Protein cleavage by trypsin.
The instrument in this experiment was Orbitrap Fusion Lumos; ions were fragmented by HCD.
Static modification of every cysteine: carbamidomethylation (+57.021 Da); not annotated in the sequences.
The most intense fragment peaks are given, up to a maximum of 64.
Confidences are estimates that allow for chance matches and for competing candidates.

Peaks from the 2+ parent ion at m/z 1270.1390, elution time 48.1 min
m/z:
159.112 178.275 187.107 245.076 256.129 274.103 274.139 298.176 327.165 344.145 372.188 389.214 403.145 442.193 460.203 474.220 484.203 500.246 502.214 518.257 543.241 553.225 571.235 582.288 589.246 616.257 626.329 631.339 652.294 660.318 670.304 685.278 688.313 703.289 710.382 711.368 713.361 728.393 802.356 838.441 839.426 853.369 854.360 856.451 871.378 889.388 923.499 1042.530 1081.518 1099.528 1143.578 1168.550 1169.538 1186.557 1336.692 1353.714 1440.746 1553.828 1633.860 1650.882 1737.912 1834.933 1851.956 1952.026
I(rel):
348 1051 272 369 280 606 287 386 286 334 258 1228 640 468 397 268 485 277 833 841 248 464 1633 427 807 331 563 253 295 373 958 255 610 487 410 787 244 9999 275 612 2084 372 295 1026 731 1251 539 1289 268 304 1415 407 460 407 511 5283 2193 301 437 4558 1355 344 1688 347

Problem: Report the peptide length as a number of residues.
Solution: It contains 23 residues.

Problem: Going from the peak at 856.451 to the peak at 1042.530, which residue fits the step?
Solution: Difference 186.079, in line with tryptophan (W) (residue mass 186.079).

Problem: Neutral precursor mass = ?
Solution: In daltons, 2538.263, from (m/z − 1.00728) × 2.

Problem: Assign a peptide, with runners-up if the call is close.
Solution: SVSADEVNSPLSPLTWQPLENQK [almost certain, 99%]

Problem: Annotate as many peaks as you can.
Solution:
389.214: y3
518.257: y4
631.339: y5
728.393: y6
856.451: y7
1042.530: y8
1143.578: y9
1353.714: y11
1440.746: y12
1553.828: y13
1650.882: y14
1737.912: y15
1851.956: y16
187.107: b2
274.139: b3
460.203: b5
589.246: b6
688.313: b7
802.356: b8
889.388: b9
1099.528: b11
1186.557: b12
372.188: y3-NH3
500.246: y4-H2O
710.382: y6-H2O
711.368: y6-NH3
838.441: y7-H2O
839.426: y7-NH3
1336.692: y11-NH3
1633.860: y14-NH3
1834.933: y16-NH3
256.129: b3-H2O
327.165: b4-H2O
442.193: b5-H2O
571.235: b6-H2O
670.304: b7-H2O
871.378: b9-H2O
1081.518: b11-H2O
1168.550: b12-H2O
1169.538: b12-NH3
159.112: a2
660.318: a7
245.076: internal-DE
274.103: internal-SAD
298.176: internal-SPL
344.145: internal-DEV
403.145: internal-SADE
582.288: internal-PLENQ
626.329: internal-PLTWQ

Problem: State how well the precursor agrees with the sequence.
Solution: By calculation the m/z is 1270.1374, which means an error of +1.3 ppm.

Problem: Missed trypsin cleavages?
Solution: There are none.